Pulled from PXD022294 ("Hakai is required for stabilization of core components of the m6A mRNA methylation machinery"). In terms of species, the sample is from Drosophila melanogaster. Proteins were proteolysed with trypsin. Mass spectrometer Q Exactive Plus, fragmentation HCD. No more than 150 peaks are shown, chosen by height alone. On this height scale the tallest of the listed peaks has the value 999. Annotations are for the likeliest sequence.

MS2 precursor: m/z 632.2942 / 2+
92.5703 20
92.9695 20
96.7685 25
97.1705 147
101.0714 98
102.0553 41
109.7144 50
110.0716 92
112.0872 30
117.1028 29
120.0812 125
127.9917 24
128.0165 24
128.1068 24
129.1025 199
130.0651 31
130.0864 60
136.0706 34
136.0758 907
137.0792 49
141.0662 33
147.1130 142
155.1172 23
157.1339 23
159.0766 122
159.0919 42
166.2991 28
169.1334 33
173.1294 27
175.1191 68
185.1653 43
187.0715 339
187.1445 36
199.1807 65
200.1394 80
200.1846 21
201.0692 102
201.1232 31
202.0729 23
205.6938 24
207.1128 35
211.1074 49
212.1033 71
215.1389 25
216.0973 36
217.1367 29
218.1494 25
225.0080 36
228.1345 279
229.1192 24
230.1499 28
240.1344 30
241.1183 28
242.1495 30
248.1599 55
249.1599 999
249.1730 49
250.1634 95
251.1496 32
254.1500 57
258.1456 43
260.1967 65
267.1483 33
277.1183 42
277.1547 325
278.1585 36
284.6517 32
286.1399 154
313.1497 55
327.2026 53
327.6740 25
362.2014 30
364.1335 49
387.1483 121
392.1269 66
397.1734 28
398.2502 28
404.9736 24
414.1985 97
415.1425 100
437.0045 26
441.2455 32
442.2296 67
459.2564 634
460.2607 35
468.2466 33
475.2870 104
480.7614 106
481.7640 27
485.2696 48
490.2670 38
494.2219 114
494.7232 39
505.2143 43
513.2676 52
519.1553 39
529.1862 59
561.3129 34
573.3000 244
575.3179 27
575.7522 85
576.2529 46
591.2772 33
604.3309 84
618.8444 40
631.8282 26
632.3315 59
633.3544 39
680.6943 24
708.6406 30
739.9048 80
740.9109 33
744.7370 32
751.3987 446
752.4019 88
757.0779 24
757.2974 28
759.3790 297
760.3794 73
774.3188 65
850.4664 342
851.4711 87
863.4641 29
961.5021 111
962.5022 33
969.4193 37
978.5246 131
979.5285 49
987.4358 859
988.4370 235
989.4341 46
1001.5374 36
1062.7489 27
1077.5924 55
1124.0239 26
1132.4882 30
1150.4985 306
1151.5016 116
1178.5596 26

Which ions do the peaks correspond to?
147.1130: y1; 248.1599: y2; 362.2014: y3; 459.2564: y4; 573.3000: y5; 759.3790: y6; 987.4358: y7; 494.2219: y7++; 1150.4985: y8; 575.7522: y8++; 277.1547: b2; 505.2143: b3; 129.1025: y1-H2O; 130.0864: y1-NH3; 230.1499: y2-H2O; 441.2455: y4-H2O; 442.2296: y4-NH3; 969.4193: y7-H2O; 1132.4882: y8-H2O; 249.1599: a2; 212.1033: int NP; 216.0973: int NT; 313.1497: int PNT; 364.1335: int YC[+125.0477]-CO; 387.1483: int C[+125.0477]W-CO; 392.1269: int YC[+125.0477]; 415.1425: int C[+125.0477]W; 529.1862: int C[+125.0477]WN; 136.0758: imm Y; 159.0919: imm W; 137.0792: imm Y 13C; 250.1634: a2 13C; 278.1585: b2 13C; 460.2607: y4 13C; 494.7232: y7++ 13C; 576.2529: y8++ 13C; 760.3794: y6 13C; 988.4370: y7 13C; 989.4341: y7 13C2; 1151.5016: y8 13C

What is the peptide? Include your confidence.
{"IYC[+125.0477]WNPNTK": "high"}
Further peaks fit a co-eluting peptide: GEVQVFESQLK, 2+, precursor 632.33. Ions: 187.0715: b2; 260.1967: y2; 286.1399: b3; 414.1985: b4; 475.2870: y4; 513.2676: b5; 604.3309: y5; 751.3987: y6; 850.4664: y7; 978.5246: y8; 1077.5924: y9